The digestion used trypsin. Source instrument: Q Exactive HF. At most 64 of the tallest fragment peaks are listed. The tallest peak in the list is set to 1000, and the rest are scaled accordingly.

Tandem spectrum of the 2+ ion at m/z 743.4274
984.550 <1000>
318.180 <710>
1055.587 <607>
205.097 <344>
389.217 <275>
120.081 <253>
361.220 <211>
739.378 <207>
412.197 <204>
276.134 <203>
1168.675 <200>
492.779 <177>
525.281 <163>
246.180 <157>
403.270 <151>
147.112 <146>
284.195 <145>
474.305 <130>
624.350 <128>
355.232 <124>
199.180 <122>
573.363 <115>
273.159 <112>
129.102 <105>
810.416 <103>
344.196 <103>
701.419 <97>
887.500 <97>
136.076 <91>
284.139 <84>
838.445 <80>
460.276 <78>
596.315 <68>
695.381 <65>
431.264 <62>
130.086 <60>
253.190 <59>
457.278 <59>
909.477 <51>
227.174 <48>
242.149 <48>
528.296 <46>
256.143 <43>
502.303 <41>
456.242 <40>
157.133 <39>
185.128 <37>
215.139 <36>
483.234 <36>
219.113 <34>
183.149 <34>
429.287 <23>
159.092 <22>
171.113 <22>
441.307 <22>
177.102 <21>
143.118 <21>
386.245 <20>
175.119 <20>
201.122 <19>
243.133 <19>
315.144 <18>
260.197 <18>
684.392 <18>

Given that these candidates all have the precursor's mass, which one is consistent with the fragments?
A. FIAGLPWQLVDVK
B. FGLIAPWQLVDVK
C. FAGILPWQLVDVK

Option B. b and y ions with a match: 10 for A, 15 for B and 12 for C.

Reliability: 0.99
Marked peaks: 984.550 -> y_8 | 318.180 -> b_3 | 1055.587 -> y_9 | 205.097 -> b_2 | 120.081 -> immonium F | 739.378 -> int PWQLVD | 412.197 -> int PWQ | 1168.675 -> y_10 | 492.779 -> y_8++ | 525.281 -> int PWQL | 246.180 -> y_2 | 403.270 -> a_4 | 147.112 -> y_1 | 284.195 -> int GLI | 474.305 -> a_5 | 624.350 -> int PWQLV | 355.232 -> int GLIA | 199.180 -> int LI-CO | 573.363 -> y_5 | 129.102 -> y_1-H2O | 701.419 -> y_6 | 887.500 -> y_7 | 284.139 -> int PW | 460.276 -> y_4 | 431.264 -> b_4 | 130.086 -> y_1-NH3 | 227.174 -> int LI | 242.149 -> int QL | 528.296 -> y_9++ | 256.143 -> int PW-CO | 502.303 -> b_5 | 456.242 -> int QLVD | 157.133 -> int IA-CO | 185.128 -> int IA | 483.234 -> int APWQ | 159.092 -> immonium W | 171.113 -> int GL | 177.102 -> a_2 | 143.118 -> int GL-CO | 315.144 -> int WQ | 684.392 -> y_6-NH3